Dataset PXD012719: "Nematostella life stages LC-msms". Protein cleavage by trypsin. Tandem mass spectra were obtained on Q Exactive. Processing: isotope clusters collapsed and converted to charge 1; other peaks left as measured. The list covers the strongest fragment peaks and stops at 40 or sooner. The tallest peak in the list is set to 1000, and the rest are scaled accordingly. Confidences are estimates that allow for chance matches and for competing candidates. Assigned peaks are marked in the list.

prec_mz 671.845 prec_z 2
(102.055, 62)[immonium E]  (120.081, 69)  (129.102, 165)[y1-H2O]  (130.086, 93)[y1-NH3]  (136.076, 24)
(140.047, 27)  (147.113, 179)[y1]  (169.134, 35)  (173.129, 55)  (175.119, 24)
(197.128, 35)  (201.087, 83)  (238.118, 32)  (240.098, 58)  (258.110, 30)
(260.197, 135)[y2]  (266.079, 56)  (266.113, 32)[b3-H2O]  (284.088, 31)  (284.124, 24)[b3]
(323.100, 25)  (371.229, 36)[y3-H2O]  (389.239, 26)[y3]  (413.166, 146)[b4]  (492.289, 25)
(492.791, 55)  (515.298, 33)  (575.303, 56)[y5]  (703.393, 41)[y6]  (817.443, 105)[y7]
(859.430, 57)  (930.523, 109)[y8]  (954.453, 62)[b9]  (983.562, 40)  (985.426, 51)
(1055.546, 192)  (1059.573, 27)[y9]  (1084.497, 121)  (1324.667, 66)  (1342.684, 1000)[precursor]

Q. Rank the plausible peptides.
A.
1) (pyro)-QTAELNKADELK, firm, 99%

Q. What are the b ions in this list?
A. b3, b4 and b9.

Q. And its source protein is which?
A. Large ribosomal subunit protein uL13 (NEMVEDRAFT_v1g188032, A7SBZ8), residues 179 to 190.

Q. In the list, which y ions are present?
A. y1, y2, y3, y5, y6, y7, y8 and y9.

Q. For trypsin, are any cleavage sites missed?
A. Cleavage did not occur after K7; the total is 1.